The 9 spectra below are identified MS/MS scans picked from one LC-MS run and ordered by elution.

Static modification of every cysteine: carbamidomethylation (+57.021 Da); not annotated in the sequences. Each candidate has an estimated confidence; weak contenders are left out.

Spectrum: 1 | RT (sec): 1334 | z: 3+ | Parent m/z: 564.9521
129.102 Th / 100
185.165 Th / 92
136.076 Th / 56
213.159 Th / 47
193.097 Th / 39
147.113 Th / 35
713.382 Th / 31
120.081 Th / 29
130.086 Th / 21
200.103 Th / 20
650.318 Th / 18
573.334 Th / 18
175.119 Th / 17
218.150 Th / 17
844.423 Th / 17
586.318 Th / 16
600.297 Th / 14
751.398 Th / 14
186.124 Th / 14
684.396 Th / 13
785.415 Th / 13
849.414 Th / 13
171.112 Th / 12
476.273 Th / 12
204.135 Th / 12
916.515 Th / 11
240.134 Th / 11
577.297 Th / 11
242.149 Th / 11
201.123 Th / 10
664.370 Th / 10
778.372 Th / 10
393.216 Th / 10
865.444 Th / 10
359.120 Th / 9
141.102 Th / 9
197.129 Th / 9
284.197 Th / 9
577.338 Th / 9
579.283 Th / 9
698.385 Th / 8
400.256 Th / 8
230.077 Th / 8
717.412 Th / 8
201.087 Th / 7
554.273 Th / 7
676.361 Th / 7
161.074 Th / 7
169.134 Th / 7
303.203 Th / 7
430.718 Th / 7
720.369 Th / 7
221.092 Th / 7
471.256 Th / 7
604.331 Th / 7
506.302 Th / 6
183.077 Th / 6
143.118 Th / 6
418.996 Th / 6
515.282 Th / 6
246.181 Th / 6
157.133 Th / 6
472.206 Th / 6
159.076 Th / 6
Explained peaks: {"y1": 147.11, "y2": 246.18, "y3": 303.20, "y5": 579.28, "y6": 650.32, "y7": 778.37, "y8": 849.41, "b4": 471.26, "b5": 600.30, "b6": 713.38, "b7": 844.42, "y1-H2O": 129.10, "y1-NH3": 130.09, "y5-CH4SO": 515.28, "y6-CH4SO": 586.32, "y8-CH4SO": 785.42}
Leading candidate: KINDEIMAQAM[+15.9949]EGVK, probability 0.99
Apparently also in the isolation window: IVAESDNVNSSAIM[+15.9949]VK [z=3] - b2 213.16, b3 284.20, y3 393.22, y4 506.30, y5 577.34, y6 664.37, y7 751.40, y8 865.44

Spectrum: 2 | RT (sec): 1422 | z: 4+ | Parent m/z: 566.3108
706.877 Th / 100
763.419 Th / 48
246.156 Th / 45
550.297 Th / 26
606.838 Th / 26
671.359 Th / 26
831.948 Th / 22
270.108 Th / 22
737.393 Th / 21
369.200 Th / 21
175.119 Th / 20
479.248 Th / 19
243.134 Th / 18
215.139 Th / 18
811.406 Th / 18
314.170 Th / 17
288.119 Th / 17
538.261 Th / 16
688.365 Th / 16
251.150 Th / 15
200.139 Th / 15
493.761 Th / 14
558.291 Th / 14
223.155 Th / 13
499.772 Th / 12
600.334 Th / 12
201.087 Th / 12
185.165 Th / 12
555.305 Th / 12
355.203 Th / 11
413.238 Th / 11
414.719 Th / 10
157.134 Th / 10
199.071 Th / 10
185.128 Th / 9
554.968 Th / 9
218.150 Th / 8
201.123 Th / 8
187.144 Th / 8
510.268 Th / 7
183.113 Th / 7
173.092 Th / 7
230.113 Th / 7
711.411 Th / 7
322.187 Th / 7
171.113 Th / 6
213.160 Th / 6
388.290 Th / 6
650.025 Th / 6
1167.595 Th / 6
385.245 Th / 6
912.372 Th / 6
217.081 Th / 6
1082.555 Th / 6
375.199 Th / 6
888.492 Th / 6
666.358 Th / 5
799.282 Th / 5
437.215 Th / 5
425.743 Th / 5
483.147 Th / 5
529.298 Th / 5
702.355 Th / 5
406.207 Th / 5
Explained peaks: {"y1": 175.12, "y2": 246.16, "y3": 375.20, "y7++": 414.72, "y9++": 499.77, "y10++": 550.30, "y11++": 606.84, "y12++": 671.36, "y13++": 706.88, "y14++": 763.42, "y15++": 831.95, "y15+++": 554.97, "y16++": 888.49, "y18+++": 650.03, "y19+++": 688.37, "b2": 200.14, "b6": 600.33, "b7": 737.39, "b7++": 369.20, "b8++": 425.74, "y7-NH3": 811.41, "y7-NH3++": 406.21, "y10-NH3": 1082.56, "b2-NH3": 183.11, "int AL-CO": 157.13, "int GI": 171.11, "int TA": 173.09, "int AL": 185.13, "int IT-CO": 187.14, "int DT-H2O": 199.07, "int AE": 201.09, "int IT": 215.14, "int DT": 217.08, "int LH-CO": 223.16, "int LH": 251.15, "int DTA-H2O": 270.11, "int DTA": 288.12, "int ALH": 322.19, "int ITGI": 385.25, "y15+++ M+1": 555.31}
Leading candidate: AKDTALHIAEITGIPAREEAR, probability 0.99
Apparently also in the isolation window: LEAVVLSTQHDDDVTQEQIHADIKK [z=5] - b2 243.13, b3 314.17, y3 388.29, b4 413.24, y6 711.41

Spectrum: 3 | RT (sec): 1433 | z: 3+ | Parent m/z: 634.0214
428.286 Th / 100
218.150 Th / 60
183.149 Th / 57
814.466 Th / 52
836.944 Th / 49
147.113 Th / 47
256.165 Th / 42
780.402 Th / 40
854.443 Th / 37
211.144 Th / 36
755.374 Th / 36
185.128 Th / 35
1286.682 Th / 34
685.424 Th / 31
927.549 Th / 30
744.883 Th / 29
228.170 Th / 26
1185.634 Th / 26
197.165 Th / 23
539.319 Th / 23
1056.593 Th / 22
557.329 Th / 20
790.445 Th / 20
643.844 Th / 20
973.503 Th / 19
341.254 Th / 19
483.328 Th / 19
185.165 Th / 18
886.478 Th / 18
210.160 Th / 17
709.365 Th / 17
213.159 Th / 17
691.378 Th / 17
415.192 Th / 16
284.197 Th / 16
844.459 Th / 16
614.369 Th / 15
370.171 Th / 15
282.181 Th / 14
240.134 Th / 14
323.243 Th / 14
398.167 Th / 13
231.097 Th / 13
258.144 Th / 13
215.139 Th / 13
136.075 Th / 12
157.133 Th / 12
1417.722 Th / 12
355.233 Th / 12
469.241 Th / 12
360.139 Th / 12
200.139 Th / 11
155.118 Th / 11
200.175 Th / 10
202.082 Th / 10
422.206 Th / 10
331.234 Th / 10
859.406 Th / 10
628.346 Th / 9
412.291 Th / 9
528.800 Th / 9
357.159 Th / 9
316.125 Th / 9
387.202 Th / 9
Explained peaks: {"y1": 147.11, "y2": 218.15, "y3": 331.23, "y4": 428.29, "y5": 557.33, "y6": 685.42, "y7": 814.47, "y8": 927.55, "y9": 1056.59, "y9++": 528.80, "y10": 1185.63, "y11": 1286.68, "y11++": 643.84, "y12": 1417.72, "y12++": 709.37, "y13++": 744.88, "y14++": 780.40, "y15++": 836.94, "y16++": 886.48, "b2": 228.17, "b3": 341.25, "b4": 412.29, "b5": 483.33, "b6": 614.37, "b8": 844.46, "b9": 973.50, "y2-H2O": 200.14, "y5-H2O": 539.32, "b2-H2O": 210.16, "b2-NH3": 211.14, "b3-H2O": 323.24, "a2": 200.18, "precursor-NH3+++": 628.35, "int IA-CO": 157.13, "int IA": 185.13, "int VI-CO": 185.17, "int VI": 213.16, "int TE": 231.10, "int EK-H2O": 240.13, "int IAA": 256.17, "int EK": 258.14, "int PLA": 282.18, "int VIA": 284.20, "int VIAA": 355.23, "int TEE": 360.14}
Leading candidate: KVIAAMTEEIEKEPLAK, probability 0.99
Apparently also in the isolation window: GGSNVVGYLM[+15.9949]QK [z=2] - b3 202.08, b4 316.13, b5 415.19, y3 422.21, y6 755.37, y7 854.44

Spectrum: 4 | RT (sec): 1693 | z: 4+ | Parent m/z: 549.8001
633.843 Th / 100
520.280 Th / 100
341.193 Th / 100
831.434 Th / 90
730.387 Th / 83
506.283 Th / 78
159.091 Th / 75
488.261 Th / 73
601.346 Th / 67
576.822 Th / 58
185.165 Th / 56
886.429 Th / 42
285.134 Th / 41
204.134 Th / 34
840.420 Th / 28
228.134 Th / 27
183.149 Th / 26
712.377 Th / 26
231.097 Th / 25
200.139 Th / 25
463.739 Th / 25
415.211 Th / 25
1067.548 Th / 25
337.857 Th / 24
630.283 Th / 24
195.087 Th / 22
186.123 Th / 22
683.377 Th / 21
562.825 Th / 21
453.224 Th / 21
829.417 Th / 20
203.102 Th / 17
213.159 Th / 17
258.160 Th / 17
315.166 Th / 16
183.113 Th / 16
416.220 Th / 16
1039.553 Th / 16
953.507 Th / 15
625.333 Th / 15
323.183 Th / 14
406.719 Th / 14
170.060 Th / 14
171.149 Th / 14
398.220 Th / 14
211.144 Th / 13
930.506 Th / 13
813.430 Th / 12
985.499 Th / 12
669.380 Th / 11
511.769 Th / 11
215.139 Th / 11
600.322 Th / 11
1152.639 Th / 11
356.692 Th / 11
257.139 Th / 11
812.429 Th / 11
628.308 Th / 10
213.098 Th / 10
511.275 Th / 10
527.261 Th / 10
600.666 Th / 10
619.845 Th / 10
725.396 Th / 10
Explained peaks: {"y2": 204.13, "y3": 341.19, "y4": 488.26, "y5": 601.35, "y6": 730.39, "y7": 831.43, "y8": 930.51, "b2": 200.14, "b3": 315.17, "b7": 829.42, "b7++": 415.21, "b8++": 463.74, "b9": 1039.55, "b9++": 520.28, "b10": 1152.64, "b10++": 576.82, "b11++": 633.84, "b12++": 683.38, "y2-H2O": 186.12, "y3-H2O": 323.18, "y6-H2O": 712.38, "y6-H2O++": 356.69, "y7-H2O": 813.43, "b2-NH3": 183.11, "b9-H2O++": 511.28, "b9-NH3++": 511.77, "b11-NH3++": 625.33, "int PI-CO": 183.15, "int HG": 195.09, "int TE-CO": 203.10, "int PI": 211.14, "int LN": 228.13, "int TE": 231.10, "int FH-CO": 257.14, "int FH": 285.13, "int IFH": 398.22, "int EIFH": 527.26}
Leading candidate: AKDTERQPILNVTEIFHGK, probability 0.99

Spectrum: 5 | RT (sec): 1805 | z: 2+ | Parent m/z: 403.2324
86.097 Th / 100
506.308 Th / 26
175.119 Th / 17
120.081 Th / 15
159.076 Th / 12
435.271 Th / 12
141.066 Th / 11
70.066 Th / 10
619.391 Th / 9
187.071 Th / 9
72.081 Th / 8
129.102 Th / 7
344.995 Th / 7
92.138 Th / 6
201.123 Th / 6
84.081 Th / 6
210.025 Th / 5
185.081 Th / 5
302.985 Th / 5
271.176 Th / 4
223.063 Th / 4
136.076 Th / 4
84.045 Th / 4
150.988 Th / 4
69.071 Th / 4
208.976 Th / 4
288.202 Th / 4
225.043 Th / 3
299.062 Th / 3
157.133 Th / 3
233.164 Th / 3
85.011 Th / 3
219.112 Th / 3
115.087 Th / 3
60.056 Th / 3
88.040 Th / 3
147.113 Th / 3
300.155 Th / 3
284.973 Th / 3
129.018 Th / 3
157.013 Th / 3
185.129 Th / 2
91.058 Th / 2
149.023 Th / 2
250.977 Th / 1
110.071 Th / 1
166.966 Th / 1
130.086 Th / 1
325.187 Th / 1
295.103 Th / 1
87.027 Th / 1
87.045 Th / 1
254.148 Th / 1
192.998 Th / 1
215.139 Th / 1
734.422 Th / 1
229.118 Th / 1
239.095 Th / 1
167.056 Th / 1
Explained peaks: {"y1": 175.12, "y2": 288.20, "y3": 435.27, "y4": 506.31, "y5": 619.39, "y6": 734.42, "b2": 187.07, "b3": 300.16, "y2-NH3": 271.18, "a2": 159.08, "int IA-CO": 157.13, "int IA": 185.13, "int DI-CO": 201.12, "int AF": 219.11, "int DI": 229.12, "imm. L/I": 86.10, "imm. D": 88.04, "imm. F": 120.08}
Leading candidate: ADIAFLR, probability 0.99

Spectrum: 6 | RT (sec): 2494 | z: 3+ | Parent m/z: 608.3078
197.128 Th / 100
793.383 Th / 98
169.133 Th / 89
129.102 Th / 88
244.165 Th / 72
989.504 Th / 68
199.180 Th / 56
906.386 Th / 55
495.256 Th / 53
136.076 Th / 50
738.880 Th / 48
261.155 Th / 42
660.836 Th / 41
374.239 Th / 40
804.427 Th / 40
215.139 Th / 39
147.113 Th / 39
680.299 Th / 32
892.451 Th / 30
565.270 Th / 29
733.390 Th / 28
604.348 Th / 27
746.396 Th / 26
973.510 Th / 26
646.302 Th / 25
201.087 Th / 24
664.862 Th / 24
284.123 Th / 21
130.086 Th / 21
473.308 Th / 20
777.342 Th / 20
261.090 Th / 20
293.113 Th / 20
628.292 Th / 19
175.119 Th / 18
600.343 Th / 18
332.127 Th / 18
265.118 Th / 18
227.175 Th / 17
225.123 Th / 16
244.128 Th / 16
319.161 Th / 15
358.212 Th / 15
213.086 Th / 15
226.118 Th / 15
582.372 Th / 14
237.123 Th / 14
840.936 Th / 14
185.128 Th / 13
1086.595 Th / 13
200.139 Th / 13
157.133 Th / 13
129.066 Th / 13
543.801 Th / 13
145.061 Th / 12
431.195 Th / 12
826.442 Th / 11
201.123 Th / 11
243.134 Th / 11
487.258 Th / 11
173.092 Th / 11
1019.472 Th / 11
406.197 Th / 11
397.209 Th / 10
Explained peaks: {"y1": 147.11, "y2": 261.16, "y3": 374.24, "y4": 473.31, "y5": 604.35, "y6": 733.39, "y7": 804.43, "b3++": 173.09, "b6": 646.30, "b7": 777.34, "b8": 906.39, "b9": 1019.47, "y1-H2O": 129.10, "y1-NH3": 130.09, "y2-NH3": 244.13, "b6-H2O": 628.29, "int AEM": 332.13, "int AEMV": 431.20}
Leading candidate: KTDEATMEIAEMVLNK, probability 0.99
Apparently also in the isolation window: ILPVIDNFER [z=2] - y1 175.12, b2 227.18, y4 565.27, y5 680.30, y6 793.38, y7 892.45, y8 989.50

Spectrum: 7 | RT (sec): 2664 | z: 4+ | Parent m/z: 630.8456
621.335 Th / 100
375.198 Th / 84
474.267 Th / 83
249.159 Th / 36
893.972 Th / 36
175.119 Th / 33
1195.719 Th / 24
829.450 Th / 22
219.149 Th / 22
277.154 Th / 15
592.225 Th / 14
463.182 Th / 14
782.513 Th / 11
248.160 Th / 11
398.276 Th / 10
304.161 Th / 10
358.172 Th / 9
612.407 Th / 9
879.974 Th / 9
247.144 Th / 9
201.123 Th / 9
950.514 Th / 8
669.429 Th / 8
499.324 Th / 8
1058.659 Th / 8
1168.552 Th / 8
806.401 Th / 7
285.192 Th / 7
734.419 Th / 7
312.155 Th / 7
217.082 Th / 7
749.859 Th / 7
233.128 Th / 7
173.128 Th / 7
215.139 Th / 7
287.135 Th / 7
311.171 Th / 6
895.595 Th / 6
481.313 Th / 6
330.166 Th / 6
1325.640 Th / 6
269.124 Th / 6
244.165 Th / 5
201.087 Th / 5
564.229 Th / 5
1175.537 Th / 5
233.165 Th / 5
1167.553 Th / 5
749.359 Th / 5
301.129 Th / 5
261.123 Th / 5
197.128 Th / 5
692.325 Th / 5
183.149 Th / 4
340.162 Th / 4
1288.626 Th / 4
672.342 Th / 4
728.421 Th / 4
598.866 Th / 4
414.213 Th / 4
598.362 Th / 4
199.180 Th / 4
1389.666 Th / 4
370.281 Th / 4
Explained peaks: {"y1": 175.12, "y2": 304.16, "y3": 375.20, "y4": 474.27, "y5": 621.34, "y5++": 311.17, "y6": 734.42, "y11": 1325.64, "b3": 285.19, "b4": 398.28, "b5": 499.32, "b6": 612.41, "b7": 669.43, "b8": 782.51, "b9": 895.60, "b10": 1058.66, "b11": 1195.72, "b11++": 598.36, "b13++": 728.42, "b15++": 829.45, "b16++": 893.97, "b17++": 950.51, "y2-NH3": 287.14, "y3-NH3": 358.17, "b5-H2O": 481.31, "a4": 370.28, "int LT-H2O": 197.13, "int AE": 201.09, "int LT": 215.14, "int FV-CO": 219.15, "int PY-CO": 233.13, "int FV": 247.14, "int IY-CO": 249.16, "int PY": 261.12, "int IY": 277.15, "int YH": 301.13, "int IYH": 414.21, "int PYSD": 463.18, "int PYSDE": 592.23, "b11++ M+1": 598.87}
Leading candidate: KGVLTLGIIYHPYSDEIFVAER, probability 0.99

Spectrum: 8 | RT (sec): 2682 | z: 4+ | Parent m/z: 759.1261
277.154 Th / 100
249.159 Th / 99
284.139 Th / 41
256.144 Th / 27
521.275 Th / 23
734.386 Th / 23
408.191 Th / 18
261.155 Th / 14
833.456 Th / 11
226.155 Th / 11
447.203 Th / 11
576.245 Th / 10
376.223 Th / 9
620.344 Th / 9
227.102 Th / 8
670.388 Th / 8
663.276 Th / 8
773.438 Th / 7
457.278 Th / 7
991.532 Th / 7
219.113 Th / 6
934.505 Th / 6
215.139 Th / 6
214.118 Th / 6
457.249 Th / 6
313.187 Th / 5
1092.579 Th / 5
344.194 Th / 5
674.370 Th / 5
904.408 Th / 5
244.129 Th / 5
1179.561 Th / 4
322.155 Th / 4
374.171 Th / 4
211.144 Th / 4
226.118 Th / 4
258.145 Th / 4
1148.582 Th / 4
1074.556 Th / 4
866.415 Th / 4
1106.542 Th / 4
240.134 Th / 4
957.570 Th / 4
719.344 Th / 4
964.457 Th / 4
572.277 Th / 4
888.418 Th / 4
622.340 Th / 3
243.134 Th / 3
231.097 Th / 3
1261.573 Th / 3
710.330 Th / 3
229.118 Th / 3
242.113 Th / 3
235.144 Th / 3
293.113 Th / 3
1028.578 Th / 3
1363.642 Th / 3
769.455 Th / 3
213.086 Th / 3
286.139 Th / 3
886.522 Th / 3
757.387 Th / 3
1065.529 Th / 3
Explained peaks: {"y2": 261.16, "y3": 408.19, "y4": 521.28, "y5": 620.34, "y6": 734.39, "y7": 833.46, "y8": 934.51, "y9": 991.53, "y10": 1092.58, "y20++": 1106.54, "b2": 277.15, "b3": 376.22, "y2-NH3": 244.13, "y3-CH4SO": 344.19, "y4-CH4SO": 457.28, "y6-CH4SO": 670.39, "y7-CH4SO": 769.46, "y10-CH4SO": 1028.58, "y10-H2O": 1074.56, "y21-NH3++": 1179.56, "a2": 249.16, "int VN": 214.12, "int PK": 226.16, "int PE": 227.10, "int GTV-H2O": 240.13, "int PW-CO": 256.14, "int GTV": 258.15, "int PW": 284.14, "int YE": 293.11, "int SPK": 313.19, "int PEF": 374.17, "int PWY": 447.20, "int PWYE": 576.25, "int PWYES": 663.28}
Leading candidate: LYVPWYESPKPEFTGM[+15.9949]TGTVNVLM[+15.9949]NK, probability 0.90

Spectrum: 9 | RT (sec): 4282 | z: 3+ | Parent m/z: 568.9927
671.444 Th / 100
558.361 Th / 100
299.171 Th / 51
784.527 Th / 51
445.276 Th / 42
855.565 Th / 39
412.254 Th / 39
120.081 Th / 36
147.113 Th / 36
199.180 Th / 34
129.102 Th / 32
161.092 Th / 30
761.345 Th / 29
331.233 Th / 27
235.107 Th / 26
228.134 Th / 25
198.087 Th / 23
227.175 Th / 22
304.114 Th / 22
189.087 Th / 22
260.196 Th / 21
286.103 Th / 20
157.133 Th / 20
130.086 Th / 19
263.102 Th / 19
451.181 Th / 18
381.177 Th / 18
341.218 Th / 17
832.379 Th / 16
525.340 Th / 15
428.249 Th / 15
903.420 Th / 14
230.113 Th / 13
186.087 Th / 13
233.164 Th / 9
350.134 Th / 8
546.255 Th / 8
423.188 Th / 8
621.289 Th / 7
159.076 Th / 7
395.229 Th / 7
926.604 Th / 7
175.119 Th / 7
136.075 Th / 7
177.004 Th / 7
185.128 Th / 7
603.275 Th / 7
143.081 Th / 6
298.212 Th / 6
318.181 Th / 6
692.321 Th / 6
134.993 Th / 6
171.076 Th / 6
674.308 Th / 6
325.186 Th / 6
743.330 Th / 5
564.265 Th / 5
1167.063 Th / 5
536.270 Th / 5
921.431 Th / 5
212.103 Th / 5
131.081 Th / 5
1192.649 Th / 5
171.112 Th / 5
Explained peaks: {"y1": 147.11, "y2": 260.20, "y3": 331.23, "y4": 445.28, "y5": 558.36, "y6": 671.44, "y7": 784.53, "y8": 855.57, "y9": 926.60, "b2": 189.09, "b3": 304.11, "b4": 451.18, "b5": 564.27, "b6": 621.29, "b7": 692.32, "b10": 921.43, "y1-H2O": 129.10, "y1-NH3": 130.09, "y4-NH3": 428.25, "b2-H2O": 171.08, "b3-H2O": 286.10, "b5-H2O": 546.26, "b6-H2O": 603.28, "b7-H2O": 674.31, "b8-H2O": 761.35, "b9-H2O": 832.38, "b10-H2O": 903.42, "a2": 161.09, "a4": 423.19, "a5": 536.27, "int AS-CO": 131.08, "int AA": 143.08, "int AL-CO": 157.13, "int AS": 159.08, "int LG": 171.11, "int AL": 185.13, "int NA": 186.09, "int LL-CO": 199.18, "int ASA-H2O": 212.10, "int LL": 227.18, "int LN": 228.13, "int ASA": 230.11, "int DF-CO": 235.11, "int DF": 263.10, "int ALL": 298.21, "int LNA": 299.17, "int FLG": 318.18, "int LLN": 341.22, "int SDF": 350.13, "int LLNA": 412.25, "imm. F": 120.08}
Leading candidate: TSDFLGASAALLLNALK, probability 0.99

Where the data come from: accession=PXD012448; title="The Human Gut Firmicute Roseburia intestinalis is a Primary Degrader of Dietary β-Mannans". The sample was prepared from Roseburia intestinalis L1-82. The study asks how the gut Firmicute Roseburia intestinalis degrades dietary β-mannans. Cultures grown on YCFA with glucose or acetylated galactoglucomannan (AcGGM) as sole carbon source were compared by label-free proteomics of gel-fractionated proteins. Recorded for this sample: strain: L1-82; genome: PRJNA30005; medium: YCFA with 0.5% glucose; time: mid-exponential phase. Protein digestion was performed with trypsin. The mass spectrometer used was Q Exactive, with HCD as the fragmentation method.